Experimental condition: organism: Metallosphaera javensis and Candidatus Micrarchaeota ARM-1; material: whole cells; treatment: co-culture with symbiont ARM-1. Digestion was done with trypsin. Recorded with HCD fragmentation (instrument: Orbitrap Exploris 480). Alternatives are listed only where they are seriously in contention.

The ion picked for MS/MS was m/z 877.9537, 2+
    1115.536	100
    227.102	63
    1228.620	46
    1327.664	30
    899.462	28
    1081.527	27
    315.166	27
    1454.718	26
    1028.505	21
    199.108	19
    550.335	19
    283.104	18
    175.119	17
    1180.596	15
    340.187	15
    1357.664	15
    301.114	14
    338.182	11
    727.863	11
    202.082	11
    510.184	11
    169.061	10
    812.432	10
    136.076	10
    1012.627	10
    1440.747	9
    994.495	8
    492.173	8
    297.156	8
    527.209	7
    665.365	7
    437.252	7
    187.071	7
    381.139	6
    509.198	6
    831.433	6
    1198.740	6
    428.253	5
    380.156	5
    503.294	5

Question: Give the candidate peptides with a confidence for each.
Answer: NSLIFVSYQAEGTLGR
Probability correct: 0.99

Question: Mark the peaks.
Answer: immonium Y at 136.076, y1 at 175.119, b2 at 202.082, b3-H2O at 297.156, b3 at 315.166, b4 at 428.253, y5 at 503.294, y8 at 831.433, y9 at 994.495, y10 at 1081.527, y11 at 1180.596, y12 at 1327.664, y13 at 1440.747